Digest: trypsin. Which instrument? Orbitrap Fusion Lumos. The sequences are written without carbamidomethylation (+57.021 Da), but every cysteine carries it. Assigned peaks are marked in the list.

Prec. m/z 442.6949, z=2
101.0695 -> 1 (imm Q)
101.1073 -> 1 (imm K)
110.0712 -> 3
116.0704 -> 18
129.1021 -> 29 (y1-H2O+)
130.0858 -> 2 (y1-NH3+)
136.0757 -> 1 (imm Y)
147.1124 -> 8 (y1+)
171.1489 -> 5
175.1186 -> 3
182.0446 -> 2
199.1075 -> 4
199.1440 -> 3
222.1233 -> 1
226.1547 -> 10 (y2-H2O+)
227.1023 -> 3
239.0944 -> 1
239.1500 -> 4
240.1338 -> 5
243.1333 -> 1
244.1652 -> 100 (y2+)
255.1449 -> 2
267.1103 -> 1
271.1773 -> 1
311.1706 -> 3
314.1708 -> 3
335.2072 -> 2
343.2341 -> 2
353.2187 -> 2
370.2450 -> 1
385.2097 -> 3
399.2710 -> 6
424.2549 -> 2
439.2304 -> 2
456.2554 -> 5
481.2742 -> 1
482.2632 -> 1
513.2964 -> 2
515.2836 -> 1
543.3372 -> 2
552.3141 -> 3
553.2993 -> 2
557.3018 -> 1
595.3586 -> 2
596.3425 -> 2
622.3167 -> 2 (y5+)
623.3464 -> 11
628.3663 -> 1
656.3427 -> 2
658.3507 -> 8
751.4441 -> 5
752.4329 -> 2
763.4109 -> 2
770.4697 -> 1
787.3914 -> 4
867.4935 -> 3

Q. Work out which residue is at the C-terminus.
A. It is lysine (K).

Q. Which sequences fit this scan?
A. DM[+15.9949]SQYPK
How sure: good
Competing matches: nothing close

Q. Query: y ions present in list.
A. y1, y2 and y5.

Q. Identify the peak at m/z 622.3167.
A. m/z 622.3167 is identified as y5+, representing the last 5 residues (SQYPK), charge 1+.

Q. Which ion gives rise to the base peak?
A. Peak at m/z 244.1652, assigned y2+: the last 2 residues (PK), charge 1+.

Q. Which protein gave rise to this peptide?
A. 2-oxoglutarate dehydrogenase, mitochondrial (g.20848, A0A1B6EUW2, Cuerna arida), residues 920 to 926 (shared; other genes: 1).